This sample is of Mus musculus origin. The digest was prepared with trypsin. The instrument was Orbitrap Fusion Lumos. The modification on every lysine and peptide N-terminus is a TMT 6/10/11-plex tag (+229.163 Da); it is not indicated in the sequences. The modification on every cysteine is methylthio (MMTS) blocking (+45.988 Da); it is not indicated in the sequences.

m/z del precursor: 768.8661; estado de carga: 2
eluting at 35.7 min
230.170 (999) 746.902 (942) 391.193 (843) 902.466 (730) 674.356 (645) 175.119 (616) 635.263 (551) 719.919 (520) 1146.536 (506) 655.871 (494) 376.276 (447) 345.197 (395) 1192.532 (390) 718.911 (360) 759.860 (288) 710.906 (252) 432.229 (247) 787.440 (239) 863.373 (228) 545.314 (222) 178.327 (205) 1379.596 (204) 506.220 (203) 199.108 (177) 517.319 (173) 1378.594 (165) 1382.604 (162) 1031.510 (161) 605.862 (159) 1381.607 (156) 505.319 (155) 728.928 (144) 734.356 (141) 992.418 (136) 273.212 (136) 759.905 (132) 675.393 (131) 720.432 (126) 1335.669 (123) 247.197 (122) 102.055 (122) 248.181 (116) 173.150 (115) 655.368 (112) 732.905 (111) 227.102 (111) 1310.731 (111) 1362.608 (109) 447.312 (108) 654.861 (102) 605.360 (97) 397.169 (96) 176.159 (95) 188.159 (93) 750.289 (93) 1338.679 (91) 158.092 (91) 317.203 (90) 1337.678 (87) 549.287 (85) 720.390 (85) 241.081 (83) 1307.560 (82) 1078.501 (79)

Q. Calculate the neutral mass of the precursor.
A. That works out to 1535.718 Da: (m/z − 1.00728) × 2.

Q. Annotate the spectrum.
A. 175.12 -> y(1)+ | 391.19 -> y(3)+ | 506.22 -> y(4)+ | 635.26 -> y(5)+ | 750.29 -> y(6)+ | 863.37 -> y(7)+ | 992.42 -> y(8)+ | 1192.53 -> y(10)+ | 345.20 -> b(1)+ | 432.23 -> b(2)+ | 545.31 -> b(3)+ | 674.36 -> b(4)+ | 787.44 -> b(5)+ | 902.47 -> b(6)+ | 1031.51 -> b(7)+ | 1146.54 -> b(8)+ | 1362.61 -> b(10)+ | 158.09 -> y(1)-NH3+ | 317.20 -> a(1)+ | 517.32 -> a(3)+ | 759.86 -> p-H2O++ | 102.06 -> E immonium | 230.17 -> tag ion

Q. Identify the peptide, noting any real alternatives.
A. DSIQ(+0.98)LDEDSER, 99%

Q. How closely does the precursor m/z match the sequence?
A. Since the calculated m/z is 768.8650, the error works out to +1.5 ppm.

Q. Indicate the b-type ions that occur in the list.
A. b1, b2, b3, b4, b5, b6, b7, b8 and b10.